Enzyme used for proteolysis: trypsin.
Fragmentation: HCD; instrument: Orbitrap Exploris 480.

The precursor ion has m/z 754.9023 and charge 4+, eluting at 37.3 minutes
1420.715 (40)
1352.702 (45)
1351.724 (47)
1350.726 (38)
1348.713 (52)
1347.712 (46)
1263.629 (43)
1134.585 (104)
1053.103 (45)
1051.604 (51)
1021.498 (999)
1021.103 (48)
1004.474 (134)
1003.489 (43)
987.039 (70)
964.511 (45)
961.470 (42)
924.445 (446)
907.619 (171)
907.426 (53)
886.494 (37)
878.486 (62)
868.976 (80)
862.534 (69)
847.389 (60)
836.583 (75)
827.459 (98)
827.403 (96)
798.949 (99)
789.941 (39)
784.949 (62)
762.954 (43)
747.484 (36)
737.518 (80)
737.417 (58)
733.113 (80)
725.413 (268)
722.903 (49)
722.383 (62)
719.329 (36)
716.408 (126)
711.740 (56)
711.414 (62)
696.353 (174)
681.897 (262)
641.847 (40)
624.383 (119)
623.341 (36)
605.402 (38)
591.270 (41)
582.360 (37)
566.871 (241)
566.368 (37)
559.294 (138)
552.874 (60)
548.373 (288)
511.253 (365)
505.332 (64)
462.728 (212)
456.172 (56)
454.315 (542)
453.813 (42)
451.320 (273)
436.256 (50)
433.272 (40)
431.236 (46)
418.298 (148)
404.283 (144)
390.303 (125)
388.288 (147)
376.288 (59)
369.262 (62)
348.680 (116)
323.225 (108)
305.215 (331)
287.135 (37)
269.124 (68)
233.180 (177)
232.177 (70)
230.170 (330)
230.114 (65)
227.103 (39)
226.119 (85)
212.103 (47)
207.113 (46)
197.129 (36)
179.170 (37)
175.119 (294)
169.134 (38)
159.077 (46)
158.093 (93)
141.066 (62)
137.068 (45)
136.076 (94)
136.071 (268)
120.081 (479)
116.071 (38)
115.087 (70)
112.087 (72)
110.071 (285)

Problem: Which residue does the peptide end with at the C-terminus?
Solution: Arginine, symbol R.

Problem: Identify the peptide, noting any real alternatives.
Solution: (+304.21)-K(+304.21)VAPQN(+0.98)DSFGTQLPPMHQQQR 0.98

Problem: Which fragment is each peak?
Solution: 1021.50 y8, 454.32 b3 2+, 120.08 immonium F, 924.45 y7, 511.25 y8 2+, 305.22 whole tag, 175.12 y1, 110.07 immonium H, 725.41 b8 2+, 681.90 b7 2+, 566.87 b5 2+, 462.73 y7 2+, 696.35 y5, 907.62 b3, 559.29 y4, 1004.47 y8-NH3, 716.41 b8-H2O 2+, 624.38 b6 2+, 348.68 y5 2+, 1134.59 y9, 798.95 b9 2+, 827.46 b10 2+, 158.09 y1-NH3, 226.12 int PQ, 868.98 b11-H2O 2+, 737.52 b1, 836.58 b2, 112.09 immonium R-NH3, 269.12 int GTQ-H2O, 230.11 int TQ, 141.07 int GT-H2O, 369.26 b1 2+, 456.17 int PQN(+0.98)D, 907.43 y7-NH3, 1348.71 b19-H2O 2+, 436.26 int QLPP, 212.10 int TQ-H2O, 431.24 y3, 159.08 int GT, 591.27 int PPMHQ, 1420.72 y12, 789.94 b9-H2O 2+, 287.14 int GTQ, 719.33 int PPMHQQ

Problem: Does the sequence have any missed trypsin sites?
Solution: The sequence shows 1: after K1.

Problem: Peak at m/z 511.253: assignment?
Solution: At m/z 511.253: y8 2+, corresponding to the last 8 residues (PPMHQQQR), charge 2+.